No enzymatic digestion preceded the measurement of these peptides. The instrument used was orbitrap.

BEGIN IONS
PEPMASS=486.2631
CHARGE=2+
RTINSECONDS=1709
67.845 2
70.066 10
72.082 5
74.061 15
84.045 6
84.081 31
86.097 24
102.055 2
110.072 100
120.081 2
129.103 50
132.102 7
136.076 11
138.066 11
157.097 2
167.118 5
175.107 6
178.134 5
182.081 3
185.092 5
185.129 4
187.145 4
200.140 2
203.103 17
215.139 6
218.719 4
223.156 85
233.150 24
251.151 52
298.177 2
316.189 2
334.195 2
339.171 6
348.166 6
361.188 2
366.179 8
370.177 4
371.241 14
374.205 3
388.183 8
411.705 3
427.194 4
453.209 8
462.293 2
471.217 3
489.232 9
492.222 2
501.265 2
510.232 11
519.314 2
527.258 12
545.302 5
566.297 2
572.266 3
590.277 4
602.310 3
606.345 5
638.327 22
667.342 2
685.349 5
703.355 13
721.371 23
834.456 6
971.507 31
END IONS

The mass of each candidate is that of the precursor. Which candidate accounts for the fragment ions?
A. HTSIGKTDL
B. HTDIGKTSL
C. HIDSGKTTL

Answer: C, HIDSGKTTL. Matched b and y ion counts: 2 for A, 2 for B and 14 for C.

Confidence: 0.99
Annotated peaks: 74.061: Imm-T, 84.081: Imm-K-NH3, 86.097: Imm-L/I, 110.072: Imm-H, 132.102: y1, 175.107: int(TT-CO), 185.092: int(TT-H2O), 203.103: int(TT), 215.139: y2-H2O, 223.156: a2, 233.150: y2, 251.151: b2, 316.189: y3-H2O, 334.195: y3, 348.166: b3-H2O, 361.188: y7++, 366.179: b3, 374.205: int(SGKT), 388.183: int(DSGK), 411.705: b8-H2O++, 453.209: b4, 462.293: y4, 492.222: b5-H2O, 510.232: b5, 519.314: y5, 606.345: y6, 638.327: b6, 721.371: y7, 834.456: y8